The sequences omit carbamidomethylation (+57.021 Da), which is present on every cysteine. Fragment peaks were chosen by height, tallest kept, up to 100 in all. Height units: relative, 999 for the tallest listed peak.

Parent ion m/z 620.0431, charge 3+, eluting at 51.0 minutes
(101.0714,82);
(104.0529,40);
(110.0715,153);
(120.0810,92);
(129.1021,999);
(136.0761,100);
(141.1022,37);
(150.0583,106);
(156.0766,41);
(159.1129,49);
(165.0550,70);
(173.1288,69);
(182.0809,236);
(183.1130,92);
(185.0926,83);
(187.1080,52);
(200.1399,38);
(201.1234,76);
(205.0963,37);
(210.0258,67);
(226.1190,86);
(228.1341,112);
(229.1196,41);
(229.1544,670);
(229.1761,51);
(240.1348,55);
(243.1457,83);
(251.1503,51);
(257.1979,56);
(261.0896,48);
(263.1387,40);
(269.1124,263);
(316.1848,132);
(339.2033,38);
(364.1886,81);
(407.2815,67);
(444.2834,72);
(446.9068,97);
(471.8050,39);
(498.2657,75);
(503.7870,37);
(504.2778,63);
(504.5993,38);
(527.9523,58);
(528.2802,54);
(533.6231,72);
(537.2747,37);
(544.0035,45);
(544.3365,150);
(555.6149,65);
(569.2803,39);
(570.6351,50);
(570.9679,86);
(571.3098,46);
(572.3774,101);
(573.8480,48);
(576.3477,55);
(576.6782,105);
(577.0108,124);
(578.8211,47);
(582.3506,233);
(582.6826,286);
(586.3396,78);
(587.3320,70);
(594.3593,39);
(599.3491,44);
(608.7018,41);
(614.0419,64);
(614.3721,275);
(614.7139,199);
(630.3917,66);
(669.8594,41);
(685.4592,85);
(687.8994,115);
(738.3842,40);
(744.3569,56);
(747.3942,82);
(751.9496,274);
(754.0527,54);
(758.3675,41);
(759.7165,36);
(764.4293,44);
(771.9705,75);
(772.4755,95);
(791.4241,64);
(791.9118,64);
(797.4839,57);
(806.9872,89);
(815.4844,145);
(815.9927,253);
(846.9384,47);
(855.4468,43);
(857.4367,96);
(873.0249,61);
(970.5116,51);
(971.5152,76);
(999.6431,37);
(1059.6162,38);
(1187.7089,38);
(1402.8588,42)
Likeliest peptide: LNKKDLFGEKIKKSPL - 99%
Chemical formula: C86H148N22O23
Monoisotopic mass: 1857.1088 Da
Precursor error: -0.7 ppm
Matched intensity: 40%
Neutral mass: 1857.107 Da
Stretches of unproven order: F7-G8, P15-L16
Fragment annotation: 229.1544 is y2; 582.6826 is y15+++ 13C; 614.3721 is precursor-NH3+++; 751.9496 is y13++; 815.9927 is y14++; 582.3506 is y15+++; 544.3365 is y14+++; 815.4844 is b14++; 316.1848 is y3; 687.8994 is y12++; 228.1341 is b2; 572.3774 is y5; 772.4755 is b13++ 13C; 120.0810 is immonium F; 806.9872 is b14-NH3++; 685.4592 is y6; 771.9705 is b13++; 444.2834 is y4; 587.3320 is b10++; 407.2815 is y7++; 630.3917 is y11++; 614.0419 is precursor-H2O+++; 504.2778 is int(KDLF); 873.0249 is y15++; 573.8480 is y10++; 578.8211 is b10-NH3++; 599.3491 is b5; 471.8050 is y8++; 200.1399 is a2; 339.2033 is b3-NH3

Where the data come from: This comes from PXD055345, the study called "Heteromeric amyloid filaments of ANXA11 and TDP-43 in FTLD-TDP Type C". Biological source: Homo sapiens. Sample details: material: prefrontal cortex, sarkosyl-insoluble filament extract; clinical group: FTLD-TDP type C; extract: sarkosyl-insoluble, chymotrypsin digest; fraction: 4. Proteolysis was carried out with chymotrypsin. Instrument and fragmentation method: Q Exactive Plus, HCD.